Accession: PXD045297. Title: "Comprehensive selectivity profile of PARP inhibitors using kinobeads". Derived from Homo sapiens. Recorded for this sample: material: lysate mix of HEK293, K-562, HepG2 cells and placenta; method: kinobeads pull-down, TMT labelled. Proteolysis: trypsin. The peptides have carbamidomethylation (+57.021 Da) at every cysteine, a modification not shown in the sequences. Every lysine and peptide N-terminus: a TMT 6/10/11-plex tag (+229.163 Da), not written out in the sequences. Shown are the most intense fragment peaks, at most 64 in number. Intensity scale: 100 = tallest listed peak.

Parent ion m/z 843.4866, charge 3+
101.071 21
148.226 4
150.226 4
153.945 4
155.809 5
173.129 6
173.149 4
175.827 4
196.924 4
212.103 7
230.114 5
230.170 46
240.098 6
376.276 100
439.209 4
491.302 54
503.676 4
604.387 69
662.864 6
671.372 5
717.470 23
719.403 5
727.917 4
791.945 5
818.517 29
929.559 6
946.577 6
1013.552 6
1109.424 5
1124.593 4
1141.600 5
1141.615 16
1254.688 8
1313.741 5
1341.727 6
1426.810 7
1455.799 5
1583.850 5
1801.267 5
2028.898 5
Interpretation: IREQQEQLSLQQTIIDK
Assignment confidence: 99%
Chemical formula: C104[13C]8H192N28[15N]2O35
Calculated mass: 2527.4375 Da
Precursor mass error: +0.2 ppm
Matched intensity: 83%
Cleavages seen: 11 of 16
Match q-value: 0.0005
From protein: TRAF family member-associated NF-kappa-B activator (TANK, Q92844)
Residues: 41-57
Species: Homo sapiens
Peak assignments:
101.071 21 Imm-Q
148.226 4 none
150.226 4 none
153.945 4 none
155.809 5 none
173.129 6 none
173.149 4 none
175.827 4 none
196.924 4 none
212.103 7 internal QT-H2O
230.114 5 internal QT
230.170 46 intact tag
240.098 6 none
376.276 100 y1
439.209 4 none
491.302 54 y2
503.676 4 none
604.387 69 y3
662.864 6 none
671.372 5 b9++
717.470 23 y4
719.403 5 b10-NH3++
727.917 4 b10++
791.945 5 b11++
818.517 29 y5
929.559 6 y6-NH3
946.577 6 y6
1013.552 6 b6
1109.424 5 none
1124.593 4 b7-NH3
1141.600 5 none
1141.615 16 b7
1254.688 8 b8
1313.741 5 a9
1341.727 6 b9
1426.810 7 none
1455.799 5 none
1583.850 5 none
1801.267 5 none
2028.898 5 none